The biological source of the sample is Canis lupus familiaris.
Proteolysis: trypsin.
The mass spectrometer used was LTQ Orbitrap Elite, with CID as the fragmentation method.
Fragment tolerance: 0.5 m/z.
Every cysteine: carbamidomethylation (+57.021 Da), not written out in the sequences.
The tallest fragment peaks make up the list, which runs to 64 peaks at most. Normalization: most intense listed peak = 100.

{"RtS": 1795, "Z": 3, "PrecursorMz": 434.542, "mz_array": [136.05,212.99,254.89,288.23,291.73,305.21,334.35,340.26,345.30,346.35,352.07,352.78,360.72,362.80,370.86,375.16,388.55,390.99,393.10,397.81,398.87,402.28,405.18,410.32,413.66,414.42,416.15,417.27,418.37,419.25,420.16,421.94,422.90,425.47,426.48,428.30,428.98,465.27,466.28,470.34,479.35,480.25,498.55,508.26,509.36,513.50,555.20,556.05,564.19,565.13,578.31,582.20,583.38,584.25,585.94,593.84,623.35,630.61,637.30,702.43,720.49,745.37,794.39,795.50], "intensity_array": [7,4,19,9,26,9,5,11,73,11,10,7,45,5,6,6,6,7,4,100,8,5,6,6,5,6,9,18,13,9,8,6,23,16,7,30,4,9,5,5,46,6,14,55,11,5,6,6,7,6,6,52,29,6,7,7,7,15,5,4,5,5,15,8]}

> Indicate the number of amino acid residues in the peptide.
Residues: 11.

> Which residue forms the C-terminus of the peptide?
Arginine [R].

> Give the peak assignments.
288.23	y2+ +LR
345.30	y3+ +G
508.26	y4+ +Y
254.89	y4++
623.35	y5+ +D
720.49	y6+ +P
360.72	y6++
582.20	b5+
291.73	b5++
340.26	b6++ +P
794.39	b7+ +D
397.81	b7++
479.35	b8++ +Y
136.05	Imm-Y
509.36	y4+ iso1
795.50	b7+ iso1

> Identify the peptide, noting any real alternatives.
1. LSHEDPDYGLR (very strong)

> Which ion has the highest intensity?
The peak at m/z 397.81 is the ion b7++, which here means the first 7 residues (LSHEDPD), charge 2+.

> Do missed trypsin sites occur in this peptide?
No missed cleavages.